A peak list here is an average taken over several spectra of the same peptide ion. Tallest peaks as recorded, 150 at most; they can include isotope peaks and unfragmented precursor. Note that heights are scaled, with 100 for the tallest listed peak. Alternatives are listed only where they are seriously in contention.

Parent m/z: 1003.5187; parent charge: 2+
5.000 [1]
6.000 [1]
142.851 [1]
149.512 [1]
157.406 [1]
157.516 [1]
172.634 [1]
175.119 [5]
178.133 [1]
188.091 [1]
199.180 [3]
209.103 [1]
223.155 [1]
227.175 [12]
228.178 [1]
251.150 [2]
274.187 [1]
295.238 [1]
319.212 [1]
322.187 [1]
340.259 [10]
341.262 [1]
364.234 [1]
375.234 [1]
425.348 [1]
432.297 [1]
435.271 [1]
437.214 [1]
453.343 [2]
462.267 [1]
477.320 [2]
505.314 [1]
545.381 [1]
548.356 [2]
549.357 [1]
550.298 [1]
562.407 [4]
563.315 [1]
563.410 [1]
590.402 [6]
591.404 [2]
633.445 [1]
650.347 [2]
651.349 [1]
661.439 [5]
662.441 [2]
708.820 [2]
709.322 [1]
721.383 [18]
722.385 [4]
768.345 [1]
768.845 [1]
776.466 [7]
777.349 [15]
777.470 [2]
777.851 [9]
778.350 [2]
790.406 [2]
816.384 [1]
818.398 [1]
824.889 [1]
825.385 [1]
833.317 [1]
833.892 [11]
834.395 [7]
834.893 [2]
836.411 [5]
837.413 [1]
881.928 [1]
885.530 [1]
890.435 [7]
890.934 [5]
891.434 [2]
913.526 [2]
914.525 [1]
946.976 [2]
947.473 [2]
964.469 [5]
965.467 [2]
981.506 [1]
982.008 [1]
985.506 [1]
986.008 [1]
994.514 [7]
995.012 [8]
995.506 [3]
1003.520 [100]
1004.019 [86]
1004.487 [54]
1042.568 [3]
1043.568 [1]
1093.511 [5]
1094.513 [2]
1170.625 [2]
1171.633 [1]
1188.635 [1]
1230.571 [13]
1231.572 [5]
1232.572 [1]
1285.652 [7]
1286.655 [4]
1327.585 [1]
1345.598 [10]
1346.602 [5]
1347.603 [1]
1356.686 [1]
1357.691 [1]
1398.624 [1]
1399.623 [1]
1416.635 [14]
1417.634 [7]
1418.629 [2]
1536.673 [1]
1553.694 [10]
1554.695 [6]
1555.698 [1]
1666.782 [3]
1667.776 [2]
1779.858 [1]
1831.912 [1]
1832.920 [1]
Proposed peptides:
1. ILILHADHEQN[Deamidated]ASTSTVR, 99%
Mods: deamidation on N11
Monoisotopic mass: 2005.0229 Da
Order taken from the database: none
Interpreted peaks: 175.12 [y1], 274.19 [y2], 375.23 [y3], 462.27 [y4], 563.32 [y5], 650.35 [y6], 721.38 [y7], 836.41 [y8], 964.47 [y9], 1093.51 [y10], 1230.57 [y11], 1345.60 [y12], 1416.64 [y13], 708.82 [y13++], 1553.69 [y14], 777.35 [y14++], 1666.78 [y15], 833.89 [y15++], 1779.86 [y16], 890.44 [y16++], 946.98 [y17++], 227.18 [b2], 340.26 [b3], 453.34 [b4], 590.40 [b5], 661.44 [b6], 776.47 [b7], 913.53 [b8], 1042.57 [b9], 1170.63 [b10], 1285.65 [b11], 1356.69 [b12], 1831.91 [b17], 818.40 [y8-H2O], 1327.59 [y12-H2O], 1398.62 [y13-H2O], 1536.67 [y14-NH3], 768.35 [y14-H2O++], 824.89 [y15-H2O++], 881.93 [y16-NH3++], 199.18 [a2], 425.35 [a4], 562.41 [a5], 633.45 [a6], 885.53 [a8], 994.51 [parent-H2O++], 1003.52 [parent++], 209.10 [internal HA], 223.16 [internal LH-CO], 251.15 [internal LH], 322.19 [internal LHA], 364.23 [internal ILH], 435.27 [internal ILHA], 437.21 [internal LHAD], 477.32 [internal LILH], 228.18 [b2 13C], 341.26 [b3 13C], 563.41 [a5 13C], 591.40 [b5 13C], 651.35 [y6 13C], 662.44 [b6 13C], 709.32 [y13++ 13C], 722.39 [y7 13C], 768.85 [y14-H2O++ 13C], 777.47 [b7 13C], 777.85 [y14++ 13C], 778.35 [y14++ 13C2], 825.39 [y15-H2O++ 13C], 834.40 [y15++ 13C], 834.89 [y15++ 13C2], 837.41 [y8 13C], 890.93 [y16++ 13C], 891.43 [y16++ 13C2], 914.53 [b8 13C], 947.47 [y17++ 13C], 965.47 [y9 13C], 995.01 [parent-H2O++ 13C], 995.51 [parent-H2O++ 13C2], 1004.02 [parent++ 13C], 1043.57 [b9 13C], 1094.51 [y10 13C], 1171.63 [b10 13C], 1231.57 [y11 13C], 1232.57 [y11 13C2], 1286.66 [b11 13C], 1346.60 [y12 13C], 1347.60 [y12 13C2], 1357.69 [b12 13C], 1399.62 [y13-H2O 13C], 1417.63 [y13 13C], 1418.63 [y13 13C2], 1554.70 [y14 13C], 1555.70 [y14 13C2], 1667.78 [y15 13C], 1832.92 [b17 13C]

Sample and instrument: Derived from Escherichia coli. Fragmentation was carried out by HCD.